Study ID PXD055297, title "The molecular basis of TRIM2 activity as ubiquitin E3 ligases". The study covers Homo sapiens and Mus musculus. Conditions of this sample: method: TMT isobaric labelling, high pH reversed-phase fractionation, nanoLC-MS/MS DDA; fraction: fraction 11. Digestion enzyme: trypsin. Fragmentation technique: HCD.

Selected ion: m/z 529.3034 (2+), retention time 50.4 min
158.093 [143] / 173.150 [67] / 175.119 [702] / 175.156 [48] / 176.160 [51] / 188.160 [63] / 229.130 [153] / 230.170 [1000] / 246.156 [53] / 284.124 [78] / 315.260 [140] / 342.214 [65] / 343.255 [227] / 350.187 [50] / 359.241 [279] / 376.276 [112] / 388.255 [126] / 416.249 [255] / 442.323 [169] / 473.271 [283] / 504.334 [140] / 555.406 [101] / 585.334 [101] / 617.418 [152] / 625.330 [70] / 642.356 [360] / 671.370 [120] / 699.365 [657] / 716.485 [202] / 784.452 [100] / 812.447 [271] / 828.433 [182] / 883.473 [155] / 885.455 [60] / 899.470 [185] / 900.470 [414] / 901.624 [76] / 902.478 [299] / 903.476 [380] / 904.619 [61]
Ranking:
- (tmt)-WGPELAR (almost certain)
Modifications: a TMT 6/10/11-plex tag on the N-terminus
Chemical formula: C46[13C]4H77N12[15N]O12
Monoisotopic mass: 1056.5919 Da
Error: +0.3 ppm
Matched intensity: 59%
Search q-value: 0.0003
Order not shown by the fragments: P3-E4
Interpreted peaks:
158.093 [143] = y(1)-NH3+ / 173.150 [67] = ? / 175.119 [702] = y(1)+ / 175.156 [48] = ? / 176.160 [51] = ? / 188.160 [63] = ? / 229.130 [153] = y(2)-NH3+ / 230.170 [1000] = cleaved tag / 246.156 [53] = y(2)+ / 284.124 [78] = internal GPE / 315.260 [140] = ? / 342.214 [65] = y(3)-NH3+ / 343.255 [227] = ? / 350.187 [50] = ? / 359.241 [279] = y(3)+ / 376.276 [112] = ? / 388.255 [126] = a(1)+ / 416.249 [255] = b(1)+ / 442.323 [169] = ? / 473.271 [283] = b(2)+ / 504.334 [140] = ? / 555.406 [101] = ? / 585.334 [101] = y(5)+ / 617.418 [152] = ? / 625.330 [70] = y(6)-NH3+ / 642.356 [360] = y(6)+ / 671.370 [120] = a(4)+ / 699.365 [657] = b(4)+ / 716.485 [202] = ? / 784.452 [100] = a(5)+ / 812.447 [271] = b(5)+ / 828.433 [182] = ? / 883.473 [155] = ? / 885.455 [60] = ? / 899.470 [185] = ? / 900.470 [414] = ? / 901.624 [76] = ? / 902.478 [299] = ? / 903.476 [380] = ? / 904.619 [61] = ?